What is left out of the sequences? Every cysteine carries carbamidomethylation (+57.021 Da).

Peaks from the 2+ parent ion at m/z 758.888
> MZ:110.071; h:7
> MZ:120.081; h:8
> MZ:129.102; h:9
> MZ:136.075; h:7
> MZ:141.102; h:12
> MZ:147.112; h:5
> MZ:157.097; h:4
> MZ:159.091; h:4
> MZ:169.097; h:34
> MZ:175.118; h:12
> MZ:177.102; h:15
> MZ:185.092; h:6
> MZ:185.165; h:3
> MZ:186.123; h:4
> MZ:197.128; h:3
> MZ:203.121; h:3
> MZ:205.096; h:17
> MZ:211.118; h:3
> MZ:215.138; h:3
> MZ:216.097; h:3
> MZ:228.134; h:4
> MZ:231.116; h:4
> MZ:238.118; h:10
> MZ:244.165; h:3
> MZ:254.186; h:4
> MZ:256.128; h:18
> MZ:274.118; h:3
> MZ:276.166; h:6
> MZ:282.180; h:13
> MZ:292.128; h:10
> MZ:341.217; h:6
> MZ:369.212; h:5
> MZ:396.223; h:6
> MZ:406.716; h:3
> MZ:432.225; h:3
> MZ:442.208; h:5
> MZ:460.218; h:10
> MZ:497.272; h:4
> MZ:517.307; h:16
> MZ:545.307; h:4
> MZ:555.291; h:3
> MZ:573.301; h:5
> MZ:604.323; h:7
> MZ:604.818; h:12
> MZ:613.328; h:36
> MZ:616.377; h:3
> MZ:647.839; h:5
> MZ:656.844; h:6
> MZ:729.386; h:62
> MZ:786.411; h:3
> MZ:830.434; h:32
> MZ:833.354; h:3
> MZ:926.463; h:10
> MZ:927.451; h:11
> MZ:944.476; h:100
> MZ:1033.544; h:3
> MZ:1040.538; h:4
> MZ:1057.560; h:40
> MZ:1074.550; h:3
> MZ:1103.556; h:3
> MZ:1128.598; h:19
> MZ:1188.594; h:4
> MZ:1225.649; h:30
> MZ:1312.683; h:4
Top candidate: GFSPAINTPDQITR (very high, 99%)
Bond coverage: 10 of 13; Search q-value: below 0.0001; From protein: Alpha-adducin-like (LOC116291292, A0A6P8HNR1); Residues: 29-42; Residues the ladder does not order: G1-F2, P9-D10, Q11-I12
Fragment assignments: 175.118 = y1, 276.166 = y2, 517.307 = y4, 729.386 = y6, 830.434 = y7, 944.476 = y8, 1057.560 = y9, 1128.598 = y10, 1225.649 = y11, 613.328 = y11++, 1312.683 = y12, 656.844 = y12++, 205.096 = b2, 292.128 = b3, 460.218 = b5, 573.301 = b6, 406.716 = y7-H2O++, 926.463 = y8-H2O, 927.451 = y8-NH3, 1040.538 = y9-NH3, 604.323 = y11-H2O++, 604.818 = y11-NH3++, 647.839 = y12-H2O++, 274.118 = b3-H2O, 442.208 = b5-H2O, 555.291 = b6-H2O, 177.102 = a2, 432.225 = a5, 545.307 = a6, 141.102 = PA-CO internal, 157.097 = SP-CO internal, 169.097 = PA internal, 185.092 = SP internal, 197.128 = IT-H2O internal, 215.138 = IT internal, 216.097 = NT internal, 228.134 = IN internal, 238.118 = SPA-H2O internal, 256.128 = SPA internal, 282.180 = PAI internal, 369.212 = SPAI internal, 396.223 = PAIN internal, 497.272 = PAINT internal, 120.081 = immonium F

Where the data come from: In terms of species, the sample is from Actinia fragacea. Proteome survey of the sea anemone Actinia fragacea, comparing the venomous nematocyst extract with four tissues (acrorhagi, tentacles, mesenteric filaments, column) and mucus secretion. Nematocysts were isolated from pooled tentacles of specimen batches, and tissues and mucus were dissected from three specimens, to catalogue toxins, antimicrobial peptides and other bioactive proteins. The sample: material: nematocysts; extract: SDT buffer protein extract, trypsin digest. Cleavage enzyme: trypsin. The mass spectrometer was Q Exactive HF.